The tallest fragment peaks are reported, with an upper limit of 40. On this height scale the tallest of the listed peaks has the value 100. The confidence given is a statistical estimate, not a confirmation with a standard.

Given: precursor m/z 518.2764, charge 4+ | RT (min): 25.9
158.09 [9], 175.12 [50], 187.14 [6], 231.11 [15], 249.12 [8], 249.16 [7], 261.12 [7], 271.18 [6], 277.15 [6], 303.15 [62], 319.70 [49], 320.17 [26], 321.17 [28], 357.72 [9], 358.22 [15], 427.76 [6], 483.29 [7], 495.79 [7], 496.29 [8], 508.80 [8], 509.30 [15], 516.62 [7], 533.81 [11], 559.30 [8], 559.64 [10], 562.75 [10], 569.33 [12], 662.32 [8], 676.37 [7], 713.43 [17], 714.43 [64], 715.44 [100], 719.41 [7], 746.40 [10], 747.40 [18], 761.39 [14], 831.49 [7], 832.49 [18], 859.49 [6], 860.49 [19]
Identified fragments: 175.12 y1 +R, 319.70 y5++, 483.29 y8++ +LVD, 533.81 y9++ +T, 569.33 y10++ +A, 158.09 y1-NH3
Putative IDs:
* (+57.02)-EFTQQNKATLVDHGIRR (confidence 20%)
* E(+57.02)FTQQNKATLVDHGIRR (confidence 10%)
* EFTQQNK(+57.02)ATLVDHGIRR (confidence 10%)
* anything else (confidence 60%)
The site of the modification is ambiguous.
Precursor neutral mass: 2069.076 Da

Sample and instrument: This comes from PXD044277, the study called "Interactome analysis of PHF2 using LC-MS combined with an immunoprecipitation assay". The sample was sourced from Homo sapiens. Conditions of this sample: strain: HepG2; material: cells; genotype: overexpression of Flag/SBP-tagged PHF2; extract: streptavidin affinity pull-down; treatment: bait: Flag/SBP-PHF2. Cleaved with trypsin. For these measurements the instrument was Q Exactive and fragmentation was done by HCD.